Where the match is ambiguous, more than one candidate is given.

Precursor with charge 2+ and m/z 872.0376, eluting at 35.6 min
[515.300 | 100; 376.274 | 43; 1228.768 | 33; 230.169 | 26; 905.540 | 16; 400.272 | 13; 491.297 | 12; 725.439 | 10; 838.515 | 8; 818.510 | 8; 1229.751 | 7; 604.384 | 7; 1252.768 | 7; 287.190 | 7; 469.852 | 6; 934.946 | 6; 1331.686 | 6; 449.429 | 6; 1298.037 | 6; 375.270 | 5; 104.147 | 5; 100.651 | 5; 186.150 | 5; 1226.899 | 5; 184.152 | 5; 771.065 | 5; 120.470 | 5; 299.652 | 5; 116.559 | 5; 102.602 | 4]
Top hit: [+229.1629]-GLDPLISTLIDK[+229.1629]
Conf.: firm, 99%
Mods: a TMT 6/10/11-plex tag on the N-terminus and a TMT 6/10/11-plex tag on K12
Explained intensity: 76%
Backbone bonds with an ion: 9 of 11
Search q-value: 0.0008
Protein: Glypican 2 (GPC2, A0A8V0ZXK1)
Position in protein: 448-459
Species: Gallus gallus
Residues whose order the peaks leave open: P4-L5, T8-L9
Fragment ions: 230.169 (whole tag), 287.190 (b(1)), 376.274 (y(1)), 400.272 (b(2)), 491.297 (y(2)), 515.300 (b(3)), 604.384 (y(3)), 725.439 (b(5)), 818.510 (y(5)), 838.515 (b(6)), 905.540 (y(6)), 1228.768 (y(9)), 1252.768 (b(10))

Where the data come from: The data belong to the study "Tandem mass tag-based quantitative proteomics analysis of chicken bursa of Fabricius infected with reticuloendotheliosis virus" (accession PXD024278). Source species: Gallus gallus. Experimental condition: strain: specific-pathogen-free chicken; material: bursa of Fabricius; fraction: 8. Digested with trypsin. Acquisition: HCD on Q Exactive Plus.